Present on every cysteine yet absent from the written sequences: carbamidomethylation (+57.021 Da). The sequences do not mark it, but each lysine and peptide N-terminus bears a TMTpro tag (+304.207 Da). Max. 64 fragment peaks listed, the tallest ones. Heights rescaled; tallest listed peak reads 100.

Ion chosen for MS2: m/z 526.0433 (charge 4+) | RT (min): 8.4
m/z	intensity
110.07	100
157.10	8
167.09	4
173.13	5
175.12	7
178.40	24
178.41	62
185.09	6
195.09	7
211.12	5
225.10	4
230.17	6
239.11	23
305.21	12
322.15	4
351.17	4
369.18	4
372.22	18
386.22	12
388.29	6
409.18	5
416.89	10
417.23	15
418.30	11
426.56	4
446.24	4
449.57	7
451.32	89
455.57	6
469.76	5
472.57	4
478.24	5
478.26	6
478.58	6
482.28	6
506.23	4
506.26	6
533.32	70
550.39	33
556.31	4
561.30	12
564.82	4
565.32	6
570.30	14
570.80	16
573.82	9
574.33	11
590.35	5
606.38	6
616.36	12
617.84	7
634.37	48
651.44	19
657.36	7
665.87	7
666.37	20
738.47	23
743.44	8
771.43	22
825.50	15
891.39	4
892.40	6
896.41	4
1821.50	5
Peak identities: 110.07: imm H | 157.10: int(PS-CO) | 185.09: int(PS) | 211.12: int(TH-CO) | 225.10: int(SH) | 239.11: int(TH) | 305.21: intact tag | 322.15: int(HPS) | 369.18: int(PSPS) | 386.22: b4^2+ | 409.18: int(SPSH) | 418.30: b1 | 451.32: y1 | 478.26: b6^2+ | 506.23: int(PSPSH) | 533.32: b2 | 550.39: y2 | 561.30: b8-H2O^2+ | 564.82: y8-H2O^2+ | 570.30: b8^2+ | 570.80: b8^2+ 13C | 573.82: y8^2+ | 574.33: y8^2+ 13C | 606.38: a3 | 616.36: b3-H2O | 634.37: b3 | 651.44: y3 | 665.87: y10^2+ | 738.47: y4 | 743.44: a4 | 771.43: b4 | 825.50: y5
Putative peptide: IDTHPSPSHSSTVK [99%]
Mods: only the fixed ones
Precursor error: -0.9 ppm
Intensity explained: 68%
Bond coverage: 11 of 13
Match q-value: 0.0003
Species: Homo sapiens
Order not shown by the fragments: P5-S6, P7-S8

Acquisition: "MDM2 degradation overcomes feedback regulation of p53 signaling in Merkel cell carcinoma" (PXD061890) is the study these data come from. Sample from Homo sapiens. The digestion used trypsin. MS instrument: Orbitrap Fusion Lumos | fragmentation: HCD.